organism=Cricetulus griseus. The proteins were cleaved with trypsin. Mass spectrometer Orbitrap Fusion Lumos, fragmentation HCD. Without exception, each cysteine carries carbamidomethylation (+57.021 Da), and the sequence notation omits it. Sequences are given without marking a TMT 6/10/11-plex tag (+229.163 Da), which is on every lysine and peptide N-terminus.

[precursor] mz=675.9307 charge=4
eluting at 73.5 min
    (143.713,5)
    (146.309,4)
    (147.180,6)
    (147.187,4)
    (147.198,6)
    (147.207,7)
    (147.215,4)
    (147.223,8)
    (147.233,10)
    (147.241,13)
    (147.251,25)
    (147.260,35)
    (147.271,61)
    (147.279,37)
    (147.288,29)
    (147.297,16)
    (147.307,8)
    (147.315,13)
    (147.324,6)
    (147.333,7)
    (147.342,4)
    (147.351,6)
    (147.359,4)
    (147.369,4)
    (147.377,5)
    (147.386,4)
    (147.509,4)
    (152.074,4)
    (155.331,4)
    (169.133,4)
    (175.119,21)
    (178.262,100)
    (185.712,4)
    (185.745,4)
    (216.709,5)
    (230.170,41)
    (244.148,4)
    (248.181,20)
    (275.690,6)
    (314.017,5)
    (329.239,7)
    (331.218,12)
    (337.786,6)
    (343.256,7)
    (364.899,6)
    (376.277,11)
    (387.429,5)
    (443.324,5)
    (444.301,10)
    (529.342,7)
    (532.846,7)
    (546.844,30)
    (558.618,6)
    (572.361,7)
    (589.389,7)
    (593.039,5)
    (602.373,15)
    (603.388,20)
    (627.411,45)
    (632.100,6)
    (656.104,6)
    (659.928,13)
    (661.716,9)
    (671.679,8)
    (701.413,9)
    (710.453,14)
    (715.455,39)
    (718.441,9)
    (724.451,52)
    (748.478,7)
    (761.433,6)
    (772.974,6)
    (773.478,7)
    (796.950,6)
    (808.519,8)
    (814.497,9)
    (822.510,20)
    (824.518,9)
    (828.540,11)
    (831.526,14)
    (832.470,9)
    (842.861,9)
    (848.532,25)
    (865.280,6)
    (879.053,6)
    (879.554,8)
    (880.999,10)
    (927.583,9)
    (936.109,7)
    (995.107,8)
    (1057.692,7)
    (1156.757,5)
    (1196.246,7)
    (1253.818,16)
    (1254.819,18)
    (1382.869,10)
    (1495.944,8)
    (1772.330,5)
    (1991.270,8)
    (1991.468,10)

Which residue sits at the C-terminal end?
Arginine, symbol R.

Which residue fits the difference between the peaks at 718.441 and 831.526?
Gap: 113.085 | Match: leucine or isoleucine (L/I) | Residue mass: 113.084

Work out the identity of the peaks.
175.119 y_1, 718.441 y_4, 831.526 y_5, 1057.692 y_7, 1156.757 y_8, 1253.818 y_9, 627.411 y_9 2+, 1382.869 y_10, 1495.944 y_11, 748.478 y_11 2+, 656.104 y_13 3+, 710.453 y_14 3+, 331.218 b_1, 444.301 b_2, 572.361 b_3, 546.844 b_5 2+, 603.388 b_6 2+, 659.928 b_7 2+, 724.451 b_8 2+, 772.974 b_9 2+, 822.510 b_10 2+, 879.053 b_11 2+, 842.861 b_16 3+, 701.413 y_4-NH3, 814.497 y_5-NH3, 927.583 y_6-NH3, 671.679 parent-NH3 4+, 230.170 tag ion, 773.478 b_9 2+ iso1, 879.554 b_11 2+ iso1, 1254.819 y_9 iso1

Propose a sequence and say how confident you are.
TLQYKLLEPVLLLGKER 0.99

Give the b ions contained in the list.
b1, b2, b3, b5, b6, b7, b8, b9, b10, b11 and b16.

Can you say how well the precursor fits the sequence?
A theoretical m/z of 675.9303 puts the error at +0.6 ppm.

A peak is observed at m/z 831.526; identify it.
The ion observed at m/z 831.526 is y_5. It represents the last 5 residues (LGKER), charge 1+.